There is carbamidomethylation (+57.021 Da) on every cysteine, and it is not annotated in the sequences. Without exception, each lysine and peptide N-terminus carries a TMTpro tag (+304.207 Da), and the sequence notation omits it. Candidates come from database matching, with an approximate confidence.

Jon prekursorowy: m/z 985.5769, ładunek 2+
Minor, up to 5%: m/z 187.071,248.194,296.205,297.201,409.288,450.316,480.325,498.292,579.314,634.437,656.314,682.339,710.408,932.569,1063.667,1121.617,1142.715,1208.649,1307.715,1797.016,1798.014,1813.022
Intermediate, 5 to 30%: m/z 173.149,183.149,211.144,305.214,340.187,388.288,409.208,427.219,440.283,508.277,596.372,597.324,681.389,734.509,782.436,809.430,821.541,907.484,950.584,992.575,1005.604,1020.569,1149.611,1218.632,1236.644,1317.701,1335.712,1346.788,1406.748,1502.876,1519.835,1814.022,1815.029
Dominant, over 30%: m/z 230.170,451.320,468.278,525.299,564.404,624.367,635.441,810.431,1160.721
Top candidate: YGVGEPLESVAIK
Confidence in the match: very strong, 99%
Also possible: -
Modified residues: only the fixed ones
Error: +0.6 ppm
Protein match: Titin (TTN, Q8WZ42)
Location: 26890-26902
Taxon: Homo sapiens
Order not fixed by the main ion series: none
Peak identities: y1 451.320 | y2 564.404 | y3 635.441 | y4 734.509 | y5 821.541 | y6 950.584 | y7 1063.667 | y8 1160.721 | y10 1346.788 | y12 1502.876 | b1 468.278 | b2 525.299 | b3 624.367 | b4 681.389 | b5 810.431 | b6 907.484 | b7 1020.569 | b8 1149.611 | b9 1236.644 | b10 1335.712 | b11 1406.748 | b12 1519.835 | y6-H2O 932.569 | y8-H2O 1142.715 | b9-H2O 1218.632 | b10-H2O 1317.701 | a1 440.283 | a3 596.372 | a5 782.436 | a7 992.575 | a8 1121.617 | a9 1208.649 | a10 1307.715 | internal-PL-CO 183.149 | internal-GE 187.071 | internal-PL 211.144 | internal-EPL 340.187 | internal-PLES 427.219 | internal-PLESVA 597.324 | cleaved tag 305.214

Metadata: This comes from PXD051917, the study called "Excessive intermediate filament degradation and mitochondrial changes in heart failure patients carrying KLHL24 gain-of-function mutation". Sample from Homo sapiens. The proteins underwent trypsin digestion. MS/MS on Orbitrap Exploris 480, fragmentation by HCD.